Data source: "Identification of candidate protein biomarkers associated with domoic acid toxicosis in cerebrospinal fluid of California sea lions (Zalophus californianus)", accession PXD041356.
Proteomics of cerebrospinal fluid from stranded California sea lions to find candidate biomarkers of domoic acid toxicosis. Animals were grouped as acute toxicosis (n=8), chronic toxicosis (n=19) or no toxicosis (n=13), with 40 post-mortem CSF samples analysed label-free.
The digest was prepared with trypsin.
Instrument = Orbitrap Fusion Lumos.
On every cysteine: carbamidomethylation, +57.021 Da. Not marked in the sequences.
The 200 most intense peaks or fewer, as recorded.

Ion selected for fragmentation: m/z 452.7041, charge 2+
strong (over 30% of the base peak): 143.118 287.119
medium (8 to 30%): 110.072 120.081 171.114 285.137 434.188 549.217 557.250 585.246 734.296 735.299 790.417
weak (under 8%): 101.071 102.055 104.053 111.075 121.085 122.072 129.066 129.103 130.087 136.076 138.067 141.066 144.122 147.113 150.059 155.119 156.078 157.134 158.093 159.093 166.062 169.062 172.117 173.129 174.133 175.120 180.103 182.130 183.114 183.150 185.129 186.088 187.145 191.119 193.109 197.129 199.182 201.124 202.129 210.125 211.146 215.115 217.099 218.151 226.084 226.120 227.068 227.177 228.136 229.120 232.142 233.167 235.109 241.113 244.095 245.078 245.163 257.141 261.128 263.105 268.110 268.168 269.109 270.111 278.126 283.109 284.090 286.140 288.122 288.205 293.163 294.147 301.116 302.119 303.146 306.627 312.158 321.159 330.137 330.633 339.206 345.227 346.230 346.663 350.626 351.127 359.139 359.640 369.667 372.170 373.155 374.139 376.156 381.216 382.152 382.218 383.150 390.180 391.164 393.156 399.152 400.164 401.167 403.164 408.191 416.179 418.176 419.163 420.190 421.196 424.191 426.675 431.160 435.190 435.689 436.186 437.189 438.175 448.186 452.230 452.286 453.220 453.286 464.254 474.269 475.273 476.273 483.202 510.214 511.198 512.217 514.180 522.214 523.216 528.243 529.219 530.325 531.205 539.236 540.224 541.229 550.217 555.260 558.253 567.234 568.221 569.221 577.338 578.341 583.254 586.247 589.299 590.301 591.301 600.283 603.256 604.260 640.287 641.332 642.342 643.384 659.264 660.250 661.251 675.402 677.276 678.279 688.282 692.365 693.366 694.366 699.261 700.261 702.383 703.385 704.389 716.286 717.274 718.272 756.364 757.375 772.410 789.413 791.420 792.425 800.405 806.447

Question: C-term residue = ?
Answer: Methionine [M].

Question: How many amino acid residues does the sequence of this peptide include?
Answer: Its length is 8 residues.

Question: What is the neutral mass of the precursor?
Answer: 903.394 Da, obtained as 2 × (m/z − 1.00728).

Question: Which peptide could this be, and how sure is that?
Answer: GLGQDFHM [high, 99%]

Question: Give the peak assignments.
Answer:
150.059  y1
287.119  y2
434.188  y3
549.217  y4
677.276  y5
734.296  y6
424.191  y7^2
171.114  b2
228.136  b3
269.109  y2-H2O
416.179  y3-H2O
531.205  y4-H2O
659.264  y5-H2O
660.250  y5-NH3
330.137  y5-H2O^2
716.286  y6-H2O
717.274  y6-NH3
359.139  y6-NH3^2
210.125  b3-H2O
600.283  b6-H2O
369.667  b7-NH3^2
143.118  a2
158.093  GQ-CO internal
186.088  GQ internal
235.109  DF-CO internal
244.095  QD internal
257.141  FH-CO internal
263.105  DF internal
285.137  FH internal
301.116  GQD internal
391.164  QDF internal
400.164  DFH internal
448.186  GQDF internal
101.071  immonium Q
104.053  immonium M
110.072  immonium H
120.081  immonium F
111.075  immonium H isotope
121.085  immonium F isotope
144.122  a2 isotope
172.117  b2 isotope
270.111  y2-H2O isotope
286.140  FH internal isotope
288.122  y2 isotope
302.119  GQD internal isotope
359.640  y6-NH3^2 isotope
401.167  DFH internal isotope
435.190  y3 isotope
550.217  y4 isotope
661.251  y5-NH3 isotope
678.279  y5 isotope
718.272  y6-NH3 isotope
735.299  y6 isotope

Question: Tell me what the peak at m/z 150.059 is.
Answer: mz=150.059; ion=y1; description=the last residue (M), charge 1+

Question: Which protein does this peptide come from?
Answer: Prostaglandin-H2 D-isomerase (PTGDS, A0A6J2EY39), residues 138 to 145.

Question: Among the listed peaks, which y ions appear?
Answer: y1, y2, y3, y4, y5, y6 and y7.